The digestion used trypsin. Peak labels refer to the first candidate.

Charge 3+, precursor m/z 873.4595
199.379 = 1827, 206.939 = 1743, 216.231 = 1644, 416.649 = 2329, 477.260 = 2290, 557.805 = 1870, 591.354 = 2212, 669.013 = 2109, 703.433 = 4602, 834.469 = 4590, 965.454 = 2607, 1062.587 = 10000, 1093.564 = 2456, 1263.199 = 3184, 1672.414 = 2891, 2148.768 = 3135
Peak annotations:
y5: 477.26
y7: 703.43
y8: 834.47
y10: 1062.59
Proposed sequence: TGNLVSVISVDDENLDLMILTASAK - 0.60